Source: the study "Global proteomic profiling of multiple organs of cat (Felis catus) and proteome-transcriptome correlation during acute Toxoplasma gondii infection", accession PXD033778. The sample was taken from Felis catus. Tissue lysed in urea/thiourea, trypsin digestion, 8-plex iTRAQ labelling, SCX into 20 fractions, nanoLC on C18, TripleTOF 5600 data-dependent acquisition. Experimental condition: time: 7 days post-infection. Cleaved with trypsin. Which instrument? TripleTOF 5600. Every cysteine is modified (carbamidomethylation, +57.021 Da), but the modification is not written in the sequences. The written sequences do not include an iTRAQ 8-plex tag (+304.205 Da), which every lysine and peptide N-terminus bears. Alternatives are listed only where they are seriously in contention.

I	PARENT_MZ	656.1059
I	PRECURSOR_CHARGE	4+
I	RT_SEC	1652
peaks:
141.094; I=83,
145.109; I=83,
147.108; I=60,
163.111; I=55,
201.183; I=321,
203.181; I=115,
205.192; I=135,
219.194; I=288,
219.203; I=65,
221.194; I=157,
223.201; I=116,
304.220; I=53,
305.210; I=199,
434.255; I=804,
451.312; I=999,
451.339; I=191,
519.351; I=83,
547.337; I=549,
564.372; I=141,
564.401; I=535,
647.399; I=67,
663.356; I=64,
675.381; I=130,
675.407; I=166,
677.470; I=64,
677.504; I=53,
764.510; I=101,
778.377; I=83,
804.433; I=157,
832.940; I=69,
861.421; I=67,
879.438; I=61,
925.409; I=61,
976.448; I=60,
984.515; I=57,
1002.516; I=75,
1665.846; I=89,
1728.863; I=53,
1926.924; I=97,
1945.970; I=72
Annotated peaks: 451.312 -> y1, 564.401 -> y2, 764.510 -> y4, 434.255 -> b1, 547.337 -> b2, 675.407 -> b3, 804.433 -> b4, 1728.863 -> b9, 1926.924 -> b11-H2O, 519.351 -> a2, 647.399 -> a3, 663.356 -> internal DKD, 305.210 -> cleaved tag
Candidate sequences:
1. ELQEM[Oxidation]DKDDESLIK	high
Elemental formula: C91[13C]21H189N26[15N]3O39S
Calculated mass: 2620.4034 Da
Mass error: -3.4 ppm
Share of listed intensity explained: 58%
Bonds covered: 8 of 13
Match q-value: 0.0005
From protein: Rho GDP dissociation inhibitor beta (ARHGDIB, A0ABI7ZW65)
Location: 72-85
Stretches of unproven order: M5-D9, S11-L12